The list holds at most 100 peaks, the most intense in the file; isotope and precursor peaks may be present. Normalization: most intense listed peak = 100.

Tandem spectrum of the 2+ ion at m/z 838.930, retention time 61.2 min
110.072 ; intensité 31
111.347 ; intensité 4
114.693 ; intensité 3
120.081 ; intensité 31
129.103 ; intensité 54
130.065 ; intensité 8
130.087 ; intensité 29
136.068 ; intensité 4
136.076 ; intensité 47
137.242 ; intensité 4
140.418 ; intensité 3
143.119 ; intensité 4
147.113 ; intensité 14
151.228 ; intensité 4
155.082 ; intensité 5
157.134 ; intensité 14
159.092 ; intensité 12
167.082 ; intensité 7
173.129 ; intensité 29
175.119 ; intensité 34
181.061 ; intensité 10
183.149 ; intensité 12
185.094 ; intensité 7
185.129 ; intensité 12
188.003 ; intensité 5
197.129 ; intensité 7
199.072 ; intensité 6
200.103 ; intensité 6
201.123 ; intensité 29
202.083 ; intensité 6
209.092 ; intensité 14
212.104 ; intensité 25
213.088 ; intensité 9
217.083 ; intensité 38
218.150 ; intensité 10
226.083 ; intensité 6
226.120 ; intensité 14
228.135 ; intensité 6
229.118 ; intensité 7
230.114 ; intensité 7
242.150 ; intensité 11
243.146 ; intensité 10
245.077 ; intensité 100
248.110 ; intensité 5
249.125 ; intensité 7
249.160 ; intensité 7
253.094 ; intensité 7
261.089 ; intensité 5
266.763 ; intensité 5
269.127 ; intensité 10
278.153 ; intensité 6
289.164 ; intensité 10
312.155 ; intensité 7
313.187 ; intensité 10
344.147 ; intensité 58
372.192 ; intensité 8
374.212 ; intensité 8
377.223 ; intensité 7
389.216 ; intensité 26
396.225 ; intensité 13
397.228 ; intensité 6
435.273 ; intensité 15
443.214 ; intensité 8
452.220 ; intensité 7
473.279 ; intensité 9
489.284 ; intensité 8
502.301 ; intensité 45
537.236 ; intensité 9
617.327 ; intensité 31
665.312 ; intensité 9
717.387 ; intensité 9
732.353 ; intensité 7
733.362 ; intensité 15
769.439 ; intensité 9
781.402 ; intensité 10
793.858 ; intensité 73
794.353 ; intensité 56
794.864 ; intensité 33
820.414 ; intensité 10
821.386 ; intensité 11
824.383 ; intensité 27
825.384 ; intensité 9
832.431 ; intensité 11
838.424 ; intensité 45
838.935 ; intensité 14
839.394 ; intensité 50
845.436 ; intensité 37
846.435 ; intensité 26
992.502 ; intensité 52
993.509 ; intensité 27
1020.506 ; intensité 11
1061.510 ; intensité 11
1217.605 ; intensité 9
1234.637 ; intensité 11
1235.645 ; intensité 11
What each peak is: immonium F 120.081, y1-18 129.103, y1-17 130.087, y1 147.113, y2-17 201.123, a2 217.083, y2 218.150, internal EV 229.118, internal NK 243.146, b2 245.077, internal VVN 313.187, b3 344.147, y4-17 372.192, y4 389.216, b4 443.214, internal VNKF 489.284, y5 502.301, y6 617.327, y7 732.353, b7 832.431, precursor^2 838.935, y8 845.436, y8 isotope 846.435, y9 992.502, y9 isotope 993.509, y11-17 1217.605, y11 1234.637, y11 isotope 1235.645
Candidate: DEVVNKFLDDLGNAK
Assignment confidence: very high, 99%
Modified residues: none
Chemical formula: C73H117N19O26
Cleavages seen: 11 of 14
Species: Homo sapiens
Neutral mass: 1675.845 Da

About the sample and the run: Origin (species): Homo sapiens. Frag. method: HCD.